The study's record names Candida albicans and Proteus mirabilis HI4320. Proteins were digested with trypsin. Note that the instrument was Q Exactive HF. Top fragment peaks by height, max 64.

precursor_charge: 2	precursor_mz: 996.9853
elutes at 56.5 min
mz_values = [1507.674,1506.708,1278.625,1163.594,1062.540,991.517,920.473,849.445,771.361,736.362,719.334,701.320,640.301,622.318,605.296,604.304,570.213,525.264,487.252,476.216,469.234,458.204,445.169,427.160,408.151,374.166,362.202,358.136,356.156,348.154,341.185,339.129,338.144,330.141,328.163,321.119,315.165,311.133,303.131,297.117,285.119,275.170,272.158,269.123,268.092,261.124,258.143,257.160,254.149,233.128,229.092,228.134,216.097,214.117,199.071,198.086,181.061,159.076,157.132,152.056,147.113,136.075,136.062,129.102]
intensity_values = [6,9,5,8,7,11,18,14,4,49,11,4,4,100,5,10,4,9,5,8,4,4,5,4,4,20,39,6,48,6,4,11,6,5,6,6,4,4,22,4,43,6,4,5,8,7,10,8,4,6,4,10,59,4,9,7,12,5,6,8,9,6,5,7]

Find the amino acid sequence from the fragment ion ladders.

From precursor m/z 996.9853 and charge 2+, the neutral mass comes to 1991.956 Da.

y series, C-terminal residue first, counted from water plus a proton (19.018):
y1 147.113: +128.095 = K
y2 275.170: +128.057 = Q
y3 362.202: +87.032 = S
y4 525.264: +163.062 = Y
y5 622.318: +97.054 = P
y6 736.362: +114.044 = N
y7 849.445: +113.083 = L/I
y8 920.473: +71.028 = A
y9 991.517: +71.044 = A
y11 1163.594: +172.077 = a gap that may be A + T (this step gives no order)
y12 1278.625: +115.031 = D
y14 1506.708: +228.083 = a gap that may be M + P, or N + N (this step gives no order)
MH+ - last y ion: 486.26 = residues not identified by this step

b-ion series, N-terminus onward, starting at 1.007 (a proton):
b2 216.097: +215.090 = a gap that may be N + T, or Q + S (this step gives no order)
b3 303.131: +87.034 = S
b4 374.166: +71.035 = A
b5 487.252: +113.086 = L/I

From these steps alone: <gap 215.090>SAL<gap 228.083>D<gap 172.077>AALNPYSQK. L stands for leucine or isoleucine, which have the same mass.

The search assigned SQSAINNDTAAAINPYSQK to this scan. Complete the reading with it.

SQ weighs 215.091, for the gap of 215.090.
NN weighs 228.086, for the gap of 228.083.
TA weighs 172.085, for the gap of 172.077.
Total: 1991.955 Da calculated, 1991.956 Da from the precursor.

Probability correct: 0.99
Matched peaks: y1-18 = 129.102; imm Y = 136.075; y1 = 147.113; internal SA = 159.076; b2-18 = 198.086; b2-17 = 199.071; internal AAA = 214.117; b2 = 216.097; internal IN = 228.134; internal NN = 229.092; internal PY-28 = 233.128; internal SAI-18 = 254.149; y2-18 = 257.160; y2-17 = 258.143; internal PY = 261.124; internal SAI = 272.158; y2 = 275.170; b3-18 = 285.119; b3 = 303.131; internal TAAA = 315.165; internal PYS-18 = 330.141; internal PYS = 348.154; b4-18 = 356.156; y3 = 362.202; b4 = 374.166; internal NNDT = 445.169; b5-18 = 469.234; internal PYSQ = 476.216; b5 = 487.252; y4 = 525.264; y5-18 = 604.304; y5-17 = 605.296; y5 = 622.318; y6-17 = 719.334; y6 = 736.362; y7 = 849.445; y8 = 920.473; y9 = 991.517; y11 = 1163.594; y12 = 1278.625; y14 = 1506.708